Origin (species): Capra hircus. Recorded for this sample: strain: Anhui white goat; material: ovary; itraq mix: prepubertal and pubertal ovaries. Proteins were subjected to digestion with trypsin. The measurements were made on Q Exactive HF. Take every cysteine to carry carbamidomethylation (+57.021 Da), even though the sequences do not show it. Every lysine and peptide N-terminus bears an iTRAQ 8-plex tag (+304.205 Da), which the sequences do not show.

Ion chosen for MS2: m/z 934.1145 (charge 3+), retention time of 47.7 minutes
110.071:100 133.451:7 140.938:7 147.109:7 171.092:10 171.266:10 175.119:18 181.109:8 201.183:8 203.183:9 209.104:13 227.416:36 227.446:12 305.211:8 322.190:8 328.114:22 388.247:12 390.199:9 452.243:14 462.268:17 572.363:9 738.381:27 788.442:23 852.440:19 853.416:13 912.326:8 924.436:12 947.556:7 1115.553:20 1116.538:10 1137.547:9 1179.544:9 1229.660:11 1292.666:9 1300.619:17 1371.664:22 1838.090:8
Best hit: M(ox)IATDPDDIHAYNVADFESLSR - firm
Modifications: oxidation on M1
Elemental formula: C114[13C]7H186N31[15N]O42S
Matched intensity: 67%
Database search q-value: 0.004
Measured neutral mass: 2799.322 Da
Residues the ladder does not order: I2-D5, P6-D8, I9-H10, N13-V14, F17-E18, S19-S21
Matched peaks:
imm H: 110.071
y6: 738.381
b5-CH4SO: 788.442
DPD internal: 328.114
y12: 1371.664
b8-CH4SO: 1115.553
b5: 852.440
y1: 175.119
y4: 462.268
y11: 1300.619
b1: 452.243
HA internal: 209.104
y7: 853.416
y8: 924.436
y10: 1137.547
b8: 1179.544
cleaved tag: 305.211
IHA internal: 322.190
HA-CO internal: 181.109